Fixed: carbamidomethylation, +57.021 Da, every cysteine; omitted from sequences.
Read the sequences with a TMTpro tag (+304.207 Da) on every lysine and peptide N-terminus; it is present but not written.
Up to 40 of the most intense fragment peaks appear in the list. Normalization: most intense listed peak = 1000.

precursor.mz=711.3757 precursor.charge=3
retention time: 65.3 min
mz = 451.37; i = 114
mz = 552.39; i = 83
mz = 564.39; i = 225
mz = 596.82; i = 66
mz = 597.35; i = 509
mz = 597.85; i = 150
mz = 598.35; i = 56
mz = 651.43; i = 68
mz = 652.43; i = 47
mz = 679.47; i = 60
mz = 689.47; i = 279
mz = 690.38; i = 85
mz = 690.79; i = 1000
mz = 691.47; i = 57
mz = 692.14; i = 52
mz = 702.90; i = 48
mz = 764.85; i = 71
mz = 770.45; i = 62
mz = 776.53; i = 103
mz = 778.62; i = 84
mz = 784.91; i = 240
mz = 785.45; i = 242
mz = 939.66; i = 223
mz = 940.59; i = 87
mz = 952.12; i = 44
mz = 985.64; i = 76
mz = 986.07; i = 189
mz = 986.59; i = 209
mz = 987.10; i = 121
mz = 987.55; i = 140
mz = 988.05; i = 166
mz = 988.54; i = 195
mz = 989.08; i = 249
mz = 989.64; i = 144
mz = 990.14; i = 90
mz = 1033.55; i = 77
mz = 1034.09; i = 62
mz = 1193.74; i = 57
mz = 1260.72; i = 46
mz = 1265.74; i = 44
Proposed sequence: CSLRPCDYPDIK, almost certain, 99%
Mods: only the fixed ones; Explained intensity: 29%; Bonds covered: 6 of 11; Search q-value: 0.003; Observed mass: 2131.105 Da
Fragment matches:
451.37  y1+
552.39  b2+
564.39  y2+
597.35  b7++
679.47  y3+
776.53  y4+
784.91  b10++
939.66  y5+
940.59  y5+ iso1
1193.74  b7+

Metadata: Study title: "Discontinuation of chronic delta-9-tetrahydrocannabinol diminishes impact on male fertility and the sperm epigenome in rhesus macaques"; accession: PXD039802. Sampled organism(s): Macaca mulatta. Sample details: run type: fraction series; material: seminal fluid; mixed conditions: pre-THC, moderate THC, heavy THC and post-discontinuation samples plus pooled reference. The protein sample was treated with trypsin for digestion. MS/MS acquired on Orbitrap Fusion. MS2 resolution: low (0.5 m/z tolerance).